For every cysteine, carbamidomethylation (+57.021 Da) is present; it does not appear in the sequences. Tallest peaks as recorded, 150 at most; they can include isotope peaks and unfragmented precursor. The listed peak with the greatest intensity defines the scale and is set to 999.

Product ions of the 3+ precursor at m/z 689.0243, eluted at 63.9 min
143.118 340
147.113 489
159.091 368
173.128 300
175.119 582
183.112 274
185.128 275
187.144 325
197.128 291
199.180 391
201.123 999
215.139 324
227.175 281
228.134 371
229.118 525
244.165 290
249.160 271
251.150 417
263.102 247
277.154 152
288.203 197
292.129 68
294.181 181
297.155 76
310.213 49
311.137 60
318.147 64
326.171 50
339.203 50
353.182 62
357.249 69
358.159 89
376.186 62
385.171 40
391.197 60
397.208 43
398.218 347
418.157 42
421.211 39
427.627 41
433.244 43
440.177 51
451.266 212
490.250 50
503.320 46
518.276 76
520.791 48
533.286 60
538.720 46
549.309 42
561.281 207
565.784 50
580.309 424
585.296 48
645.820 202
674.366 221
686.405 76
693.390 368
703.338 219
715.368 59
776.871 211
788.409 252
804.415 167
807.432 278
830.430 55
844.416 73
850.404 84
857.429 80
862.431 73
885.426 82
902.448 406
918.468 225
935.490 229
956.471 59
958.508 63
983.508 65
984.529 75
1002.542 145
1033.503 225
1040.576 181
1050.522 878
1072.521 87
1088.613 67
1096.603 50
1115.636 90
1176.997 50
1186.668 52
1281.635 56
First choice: LHFYLNNIDQNLEYLR (very high)
PTMs: none
Monoisotopic mass: 2064.0429 Da
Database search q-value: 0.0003
Measured neutral mass: 2064.051 Da
Order taken from the database: L1-H2
Fragment matches: 1050.52 = y8; 175.12 = y1; 580.31 = y4; 251.15 = b2; 902.45 = b7; 693.39 = y5; 398.22 = b3; 807.43 = y6; 788.41 = b6; 935.49 = y7; 1033.50 = y8-NH3; 918.47 = y7-NH3; 674.37 = b5; 451.27 = y3; 561.28 = b4; 288.20 = y2; 885.43 = b7-NH3; 391.20 = YLN internal; 533.29 = a4; 565.78 = b9^2+

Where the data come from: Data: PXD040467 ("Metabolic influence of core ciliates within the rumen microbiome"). The sample derives from Bos taurus. Genome-centric metaproteomics of rumen fluid from lactating dairy cows and goats fed a control hay/concentrate diet or a diet supplemented with corn oil and wheat starch, which lowers methane emission. The study asks what metabolic niches rumen ciliate protozoa occupy relative to bacteria and how diet shifts them; an independent bull feeding dataset was used for validation. Conditions of this sample: material: rumen fluid; extract: SDS lysate, in-gel tryptic digest. The digest was prepared with trypsin. Mass spectrometer: Q Exactive HF.